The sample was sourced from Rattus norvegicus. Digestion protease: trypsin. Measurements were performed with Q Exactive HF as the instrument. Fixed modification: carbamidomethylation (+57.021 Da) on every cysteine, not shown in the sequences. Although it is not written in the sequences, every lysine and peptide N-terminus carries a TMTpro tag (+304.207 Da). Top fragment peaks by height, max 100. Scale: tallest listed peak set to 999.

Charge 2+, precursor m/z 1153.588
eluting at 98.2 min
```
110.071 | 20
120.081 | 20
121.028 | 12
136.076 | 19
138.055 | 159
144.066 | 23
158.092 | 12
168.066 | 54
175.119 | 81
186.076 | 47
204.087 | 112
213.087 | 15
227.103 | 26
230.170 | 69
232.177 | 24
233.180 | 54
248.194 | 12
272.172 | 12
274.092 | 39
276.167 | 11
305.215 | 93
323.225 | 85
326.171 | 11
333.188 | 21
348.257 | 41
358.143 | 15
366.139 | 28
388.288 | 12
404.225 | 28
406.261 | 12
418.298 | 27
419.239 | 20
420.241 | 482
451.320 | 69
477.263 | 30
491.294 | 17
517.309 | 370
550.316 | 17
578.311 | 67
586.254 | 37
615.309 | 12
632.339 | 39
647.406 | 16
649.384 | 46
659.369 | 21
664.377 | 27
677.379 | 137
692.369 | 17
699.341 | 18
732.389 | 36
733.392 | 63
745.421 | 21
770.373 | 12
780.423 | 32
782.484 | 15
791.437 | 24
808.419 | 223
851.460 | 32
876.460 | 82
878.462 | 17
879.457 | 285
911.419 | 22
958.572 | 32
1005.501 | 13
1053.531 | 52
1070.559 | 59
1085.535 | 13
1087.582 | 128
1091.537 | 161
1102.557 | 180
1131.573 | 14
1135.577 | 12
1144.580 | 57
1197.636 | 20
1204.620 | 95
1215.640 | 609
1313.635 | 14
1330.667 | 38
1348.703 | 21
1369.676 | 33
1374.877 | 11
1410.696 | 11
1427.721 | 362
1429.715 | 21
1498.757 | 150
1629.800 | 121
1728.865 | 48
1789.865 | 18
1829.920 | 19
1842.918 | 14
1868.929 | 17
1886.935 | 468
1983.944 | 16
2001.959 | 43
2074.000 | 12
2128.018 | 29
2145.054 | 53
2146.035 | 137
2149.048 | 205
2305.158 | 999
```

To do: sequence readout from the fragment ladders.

For precursor m/z 1153.588 and charge 2+: neutral mass 2305.161 Da.

The y series is read from the C-terminus and starts from water plus a proton (19.018):
y1 175.119: +156.101 = R
y2 276.167: +101.048 = T
y3 333.188: +57.021 = G
y4 404.225: +71.037 = A
y5 517.309: +113.084 = L/I
y6 632.339: +115.030 = D
y7 745.421: +113.082 = L/I
y8 876.460: +131.039 = M
y9 1005.501: +129.041 = E
y10 1102.557: +97.056 = P
y11 1215.640: +113.083 = L/I
y12 1330.667: +115.027 = D
y13 1427.721: +97.054 = P
y14 1498.757: +71.036 = A
y15 1629.800: +131.043 = M
y16 1728.865: +99.065 = V
y17 1829.920: +101.055 = T
y18 1886.935: +57.015 = G
From the last y ion to the intact peptide (MH+): 419.23 = tentatively D, after taking off the terminal +304.21

We read the b series from the N-terminus, starting from a proton (1.007):
b1 420.241: +419.234 = tentatively D, after taking off the terminal +304.21
b2 477.263: +57.022 = G
b3 578.311: +101.048 = T
b4 677.379: +99.068 = V
b5 808.419: +131.040 = M
b6 879.457: +71.038 = A
b8 1091.537: +212.080 = a gap (could be D + P, in either order)
b9 1204.620: +113.083 = L/I
b ion 1789.865: +585.245 = an open gap

Together the steps give (419.234 Da)GTVMAPDLPEMLDLAGTR, with each open stretch written as its mass. L stands for leucine or isoleucine, which have the same mass.

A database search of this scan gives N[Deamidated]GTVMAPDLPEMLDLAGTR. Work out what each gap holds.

419.234: [TMTpro]-N[Deamidated], 419.234 by calculation
Peptide mass: 2305.162 Da (calculated).

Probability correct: 99%
Identified fragments: y1-NH3 (158.092); y1 (175.119); internal PD (213.087); internal PE (227.103); y2 (276.167); whole tag (305.215); internal PDL (326.171); y3 (333.188); internal PEM (358.143); y4 (404.225); b1 (420.241); b2 (477.263); y5 (517.309); a3 (550.316); b3 (578.311); internal PEMLD (586.254); y6-NH3 (615.309); y6 (632.339); a4 (649.384); b4-H2O (659.369); b4 (677.379); internal PEMLDL (699.341); y7 (745.421); a5 (780.423); b5 (808.419); a6 (851.460); y8 (876.460); b6 (879.457); y9 (1005.501); y10-NH3 (1085.535); b8 (1091.537); y10 (1102.557); precursor-H2O++ (1144.580); y11-H2O (1197.636); b9 (1204.620); y11 (1215.640); y12-NH3 (1313.635); y12 (1330.667); y13-NH3 (1410.696); y13 (1427.721); y14 (1498.757); y15 (1629.800); y16 (1728.865); b14 (1789.865); y17 (1829.920); y18-H2O (1868.929); y18 (1886.935)